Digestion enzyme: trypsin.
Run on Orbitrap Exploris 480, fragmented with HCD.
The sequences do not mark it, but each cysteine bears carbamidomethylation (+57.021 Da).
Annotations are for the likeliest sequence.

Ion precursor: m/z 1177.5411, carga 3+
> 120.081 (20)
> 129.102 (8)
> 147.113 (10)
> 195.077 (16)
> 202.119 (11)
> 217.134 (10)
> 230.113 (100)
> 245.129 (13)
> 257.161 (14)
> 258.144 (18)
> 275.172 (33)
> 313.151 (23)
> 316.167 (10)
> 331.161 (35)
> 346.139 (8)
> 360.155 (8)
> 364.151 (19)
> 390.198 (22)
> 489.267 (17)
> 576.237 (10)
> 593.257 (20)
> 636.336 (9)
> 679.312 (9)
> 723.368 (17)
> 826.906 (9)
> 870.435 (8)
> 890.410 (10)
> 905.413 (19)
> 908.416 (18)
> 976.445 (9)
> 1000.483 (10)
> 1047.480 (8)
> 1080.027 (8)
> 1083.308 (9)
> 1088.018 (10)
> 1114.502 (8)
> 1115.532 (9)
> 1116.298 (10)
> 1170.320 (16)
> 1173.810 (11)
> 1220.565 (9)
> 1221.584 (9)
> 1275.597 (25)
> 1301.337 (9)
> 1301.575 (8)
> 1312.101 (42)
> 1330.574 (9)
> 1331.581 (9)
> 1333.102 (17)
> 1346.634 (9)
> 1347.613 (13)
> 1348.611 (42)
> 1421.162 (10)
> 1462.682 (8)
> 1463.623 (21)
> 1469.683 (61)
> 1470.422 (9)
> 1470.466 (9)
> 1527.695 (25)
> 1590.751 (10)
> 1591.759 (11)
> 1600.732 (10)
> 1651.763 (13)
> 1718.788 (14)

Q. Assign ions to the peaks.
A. 147.113 (y1) | 275.172 (y2) | 390.198 (y3) | 489.267 (y4) | 636.336 (y5) | 723.368 (y6) | 870.435 (y7) | 1114.502 (y9) | 1348.611 (y11) | 1463.623 (y12) | 1718.788 (y15) | 1312.101 (y23++) | 1347.613 (y24++) | 1421.162 (y25++) | 1469.683 (y26++) | 1600.732 (y28++) | 230.113 (b2) | 331.161 (b3) | 593.257 (b5) | 908.416 (b8) | 129.102 (y1-H2O) | 257.161 (y2-H2O) | 258.144 (y2-NH3) | 1331.581 (y11-NH3) | 313.151 (b3-H2O) | 890.410 (b8-H2O) | 202.119 (a2) | 217.134 (int(PF-CO)) | 245.129 (int(PF)) | 316.167 (int(PFA)) | 346.139 (int(TFD-H2O)) | 360.155 (int(FDP)) | 364.151 (int(TFD)) | 120.081 (F immonium)

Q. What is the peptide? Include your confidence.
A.
1. TQTFDPFAPQTSRGYDAAIDSFDEFSFVDQK (99%)

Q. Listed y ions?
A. y1, y2, y3, y4, y5, y6, y7, y9, y11, y12, y15, y23, y24, y25, y26 and y28.

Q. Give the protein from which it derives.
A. Rab5 GDP/GTP exchange factor isoform X1 (LOC113504389, A0A7E5WP38), residues 645 to 675.

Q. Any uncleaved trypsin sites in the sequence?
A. Uncut after R13; total 1.

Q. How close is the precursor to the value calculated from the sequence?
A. The calculated m/z comes out at 1177.5389, for an error of +1.8 ppm.